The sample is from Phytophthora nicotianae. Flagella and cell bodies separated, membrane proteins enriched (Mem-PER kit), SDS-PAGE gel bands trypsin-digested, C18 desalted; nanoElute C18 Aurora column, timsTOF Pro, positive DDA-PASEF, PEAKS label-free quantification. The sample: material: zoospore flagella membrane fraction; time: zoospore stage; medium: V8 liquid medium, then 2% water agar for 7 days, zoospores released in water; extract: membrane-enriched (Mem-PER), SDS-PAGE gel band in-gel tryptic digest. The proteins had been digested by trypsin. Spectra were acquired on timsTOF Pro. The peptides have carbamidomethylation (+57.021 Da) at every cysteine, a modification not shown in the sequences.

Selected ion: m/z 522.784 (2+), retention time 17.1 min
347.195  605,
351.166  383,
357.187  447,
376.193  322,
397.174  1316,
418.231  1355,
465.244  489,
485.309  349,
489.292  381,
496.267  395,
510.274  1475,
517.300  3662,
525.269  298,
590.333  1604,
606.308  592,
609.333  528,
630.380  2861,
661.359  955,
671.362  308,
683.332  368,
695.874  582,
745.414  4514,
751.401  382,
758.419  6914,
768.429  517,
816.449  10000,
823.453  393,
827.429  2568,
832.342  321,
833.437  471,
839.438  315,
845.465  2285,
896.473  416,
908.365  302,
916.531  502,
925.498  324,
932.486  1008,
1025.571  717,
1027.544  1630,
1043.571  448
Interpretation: EVADIVAAEK
Probability: 99%
Chemical formula: C45H77N11O17 | Calculated mass: 1043.5499 Da | Share of listed intensity explained: 47% | Backbone bonds with an ion: 6 of 9 | Order not fixed by the main ion series: E1-V2, A8-K10
Assigned peaks:
y3: 347.195
b4-H2O: 397.174
y4: 418.231
y5: 517.300
b6-H2O: 609.333
y6: 630.380
y7: 745.414
b8-H2O: 751.401
y8: 816.449